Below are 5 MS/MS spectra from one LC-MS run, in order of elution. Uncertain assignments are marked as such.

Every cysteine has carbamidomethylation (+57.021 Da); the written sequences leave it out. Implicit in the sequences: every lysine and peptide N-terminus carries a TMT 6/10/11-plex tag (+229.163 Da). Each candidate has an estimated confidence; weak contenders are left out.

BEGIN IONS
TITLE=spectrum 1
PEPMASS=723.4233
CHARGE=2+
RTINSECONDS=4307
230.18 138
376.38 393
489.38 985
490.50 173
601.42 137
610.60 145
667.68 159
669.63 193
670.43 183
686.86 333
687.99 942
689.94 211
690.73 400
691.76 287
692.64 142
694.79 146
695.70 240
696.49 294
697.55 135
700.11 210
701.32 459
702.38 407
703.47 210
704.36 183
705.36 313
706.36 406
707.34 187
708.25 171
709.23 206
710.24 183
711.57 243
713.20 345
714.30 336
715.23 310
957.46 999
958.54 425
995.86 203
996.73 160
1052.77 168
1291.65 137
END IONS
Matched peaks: 376.38 [y1 +K]; 489.38 [y2 +I]; 601.42 [b3 +EQN]; 957.46 [b6 +LQD]; 696.49 [b4-H2O]; 490.50 [y2 M+1]; 697.55 [b4-H2O M+1]; 958.54 [b6 M+1]
First choice: EQNLQDIK [50%]
Precursor neutral mass: 1444.832 Da

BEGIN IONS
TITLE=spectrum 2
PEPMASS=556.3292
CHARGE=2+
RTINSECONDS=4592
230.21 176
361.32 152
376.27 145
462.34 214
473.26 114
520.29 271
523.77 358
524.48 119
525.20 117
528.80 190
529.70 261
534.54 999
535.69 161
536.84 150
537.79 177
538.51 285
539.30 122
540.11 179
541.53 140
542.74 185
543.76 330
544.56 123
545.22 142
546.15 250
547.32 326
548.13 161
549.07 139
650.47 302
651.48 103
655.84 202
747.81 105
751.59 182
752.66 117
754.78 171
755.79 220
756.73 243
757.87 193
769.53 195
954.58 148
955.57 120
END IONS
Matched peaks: 650.47 [y6]; 376.27 [y7++ +T]; 361.32 [b1 +M]; 462.34 [b2 +T]; 769.53 [b5 +PPL]; 751.59 [y7 or b5-H2O]; 547.32 [p-H2O++]; 651.48 [y6 M+1]
First choice: MTPPLPAR [40%]
Precursor neutral mass: 1110.644 Da

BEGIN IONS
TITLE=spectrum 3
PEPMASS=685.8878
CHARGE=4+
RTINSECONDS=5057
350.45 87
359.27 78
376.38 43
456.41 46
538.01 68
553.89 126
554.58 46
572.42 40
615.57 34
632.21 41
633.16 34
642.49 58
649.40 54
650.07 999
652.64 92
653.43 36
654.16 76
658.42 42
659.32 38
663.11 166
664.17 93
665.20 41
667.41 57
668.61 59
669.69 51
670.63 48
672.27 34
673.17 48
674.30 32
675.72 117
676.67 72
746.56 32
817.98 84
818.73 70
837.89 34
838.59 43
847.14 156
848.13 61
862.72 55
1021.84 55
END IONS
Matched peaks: 376.38 [y1 +K]; 817.98 [y10++]; 1021.84 [y13++ +EYD]; 350.45 [b4++]; 553.89 [b7++ +EYD]; 359.27 [y1-NH3]; 675.72 [y13-H2O+++ or y13-NH3+++]
First choice: VRVDEYDYSKPIQGQQK [60%]
Precursor neutral mass: 2739.522 Da

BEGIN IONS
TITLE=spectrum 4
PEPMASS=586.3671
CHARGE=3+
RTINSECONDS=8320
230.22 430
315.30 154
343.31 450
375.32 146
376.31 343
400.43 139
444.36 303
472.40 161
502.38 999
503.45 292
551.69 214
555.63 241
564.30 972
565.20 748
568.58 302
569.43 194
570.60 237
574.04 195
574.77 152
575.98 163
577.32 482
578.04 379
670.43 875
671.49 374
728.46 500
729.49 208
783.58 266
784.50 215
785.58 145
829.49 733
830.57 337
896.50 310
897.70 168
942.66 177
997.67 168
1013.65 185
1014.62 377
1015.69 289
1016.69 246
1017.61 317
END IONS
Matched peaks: none made
First choice: no reliable match
Precursor neutral mass: 1756.079 Da

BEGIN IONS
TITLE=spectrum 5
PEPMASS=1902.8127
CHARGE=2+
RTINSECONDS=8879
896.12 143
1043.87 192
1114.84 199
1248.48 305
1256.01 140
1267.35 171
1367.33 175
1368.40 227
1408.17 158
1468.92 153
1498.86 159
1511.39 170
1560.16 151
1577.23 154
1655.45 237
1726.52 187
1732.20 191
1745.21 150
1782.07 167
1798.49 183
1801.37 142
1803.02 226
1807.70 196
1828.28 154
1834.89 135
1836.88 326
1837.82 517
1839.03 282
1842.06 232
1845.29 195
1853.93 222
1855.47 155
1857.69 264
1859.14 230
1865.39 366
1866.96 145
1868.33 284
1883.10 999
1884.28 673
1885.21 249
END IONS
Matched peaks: none made
First choice: unassigned
Precursor neutral mass: 3803.611 Da

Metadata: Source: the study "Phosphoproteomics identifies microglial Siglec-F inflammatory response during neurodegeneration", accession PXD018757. Species of origin: Mus musculus. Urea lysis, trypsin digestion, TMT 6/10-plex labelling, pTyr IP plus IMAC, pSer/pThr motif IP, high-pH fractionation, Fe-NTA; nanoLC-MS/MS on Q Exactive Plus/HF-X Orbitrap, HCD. Recorded for this sample: method: TMT labelled, phosphopeptide enrichment, LC-MS/MS. The digesting enzyme was trypsin. The technique used to fragment the peptides was CID. Fragment tolerance: 0.5 m/z.